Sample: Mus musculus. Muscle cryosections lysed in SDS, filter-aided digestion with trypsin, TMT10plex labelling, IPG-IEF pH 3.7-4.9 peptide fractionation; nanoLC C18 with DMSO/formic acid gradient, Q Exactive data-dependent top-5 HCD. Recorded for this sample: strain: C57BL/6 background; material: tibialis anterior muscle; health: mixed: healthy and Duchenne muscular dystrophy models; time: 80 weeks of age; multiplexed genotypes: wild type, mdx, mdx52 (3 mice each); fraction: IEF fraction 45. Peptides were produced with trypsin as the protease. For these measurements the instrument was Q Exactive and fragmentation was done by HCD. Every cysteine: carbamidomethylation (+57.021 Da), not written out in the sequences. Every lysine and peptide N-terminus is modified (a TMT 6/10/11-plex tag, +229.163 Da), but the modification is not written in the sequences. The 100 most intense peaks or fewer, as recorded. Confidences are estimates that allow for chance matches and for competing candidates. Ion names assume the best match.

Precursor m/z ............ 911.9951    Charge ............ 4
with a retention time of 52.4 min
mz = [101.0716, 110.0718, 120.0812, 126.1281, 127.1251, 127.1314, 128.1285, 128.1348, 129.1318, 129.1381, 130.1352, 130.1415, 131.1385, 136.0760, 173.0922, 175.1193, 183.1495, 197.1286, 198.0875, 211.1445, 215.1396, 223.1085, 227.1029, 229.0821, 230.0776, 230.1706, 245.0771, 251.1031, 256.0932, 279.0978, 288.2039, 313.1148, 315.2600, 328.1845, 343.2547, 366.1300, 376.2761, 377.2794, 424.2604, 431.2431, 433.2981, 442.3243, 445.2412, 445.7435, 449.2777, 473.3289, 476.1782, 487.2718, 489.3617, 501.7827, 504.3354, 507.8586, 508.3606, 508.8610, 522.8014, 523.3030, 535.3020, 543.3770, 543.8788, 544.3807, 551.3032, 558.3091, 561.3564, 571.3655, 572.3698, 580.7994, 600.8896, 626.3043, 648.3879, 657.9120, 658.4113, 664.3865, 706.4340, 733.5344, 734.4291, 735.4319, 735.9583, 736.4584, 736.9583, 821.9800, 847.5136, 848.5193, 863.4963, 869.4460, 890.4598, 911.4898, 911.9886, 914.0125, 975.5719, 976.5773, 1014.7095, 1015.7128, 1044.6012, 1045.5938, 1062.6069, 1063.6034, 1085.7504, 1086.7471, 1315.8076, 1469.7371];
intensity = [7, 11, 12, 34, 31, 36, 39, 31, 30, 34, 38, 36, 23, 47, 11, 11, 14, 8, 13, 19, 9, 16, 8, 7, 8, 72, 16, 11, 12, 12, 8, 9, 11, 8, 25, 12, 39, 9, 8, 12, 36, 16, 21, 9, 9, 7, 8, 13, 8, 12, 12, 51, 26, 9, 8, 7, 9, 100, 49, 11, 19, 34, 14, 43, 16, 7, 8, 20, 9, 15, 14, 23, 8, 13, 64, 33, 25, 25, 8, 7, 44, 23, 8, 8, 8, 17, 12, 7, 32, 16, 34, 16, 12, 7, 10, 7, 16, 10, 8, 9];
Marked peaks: 376.28 is y1 | 733.53 is y2 | 1014.71 is y5 | 507.86 is y5++ | 1085.75 is y6 | 543.38 is y6++ | 600.89 is y7++ | 657.91 is y8++ | 735.96 is y10++ | 821.98 is y12++ | 343.25 is b1 | 442.32 is b2 | 571.37 is b3 | 734.43 is b4 | 847.51 is b5 | 975.57 is b6 | 1062.61 is b7 | 1469.74 is b10 | 863.50 is y13-H2O++ | 1044.60 is b7-H2O | 315.26 is a1 | 706.43 is a4 | 911.99 is precursor++++ | 173.09 is internal TA | 197.13 is internal IT-H2O | 215.14 is internal IT | 223.11 is internal SY-CO | 230.08 is internal ND | 245.08 is internal DE | 251.10 is internal SY | 279.10 is internal YD | 366.13 is internal SYD | 101.07 is Imm-Q | 136.08 is Imm-Y | 230.17 is whole tag | 126.13 is reporter ion | 127.13 is reporter ion | 127.13 is reporter ion | 128.13 is reporter ion | 128.13 is reporter ion | 129.13 is reporter ion | 129.14 is reporter ion | 130.14 is reporter ion | 130.14 is reporter ion | 131.14 is reporter ion | 377.28 is y1 M+1 | 508.36 is y5++ M+1 | 508.86 is y5++ M+2 | 543.88 is y6++ M+1 | 544.38 is y6++ M+2 | 572.37 is b3 M+1 | 658.41 is y8++ M+1 | 735.43 is b4 M+1 | 736.46 is y10++ M+1 | 736.96 is y10++ M+2 | 848.52 is b5 M+1 | 976.58 is b6 M+1 | 1015.71 is y5 M+1 | 1063.60 is b7 M+1 | 1086.75 is y6 M+1
Leading candidate: IVEYLQSYDEITAM[Oxidation]TGDGVNDAPALKK
Conf.: secure, 99%
Runners-up: n/a
Calculated monoisotopic mass: 3643.9264 Da
Backbone bonds with an ion: 16 of 26
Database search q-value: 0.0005
Protein's organism: Mus musculus
Order not fixed by the main ion series: Y8-E10, I11-T15, G16-D17, G18-V19, P23-L25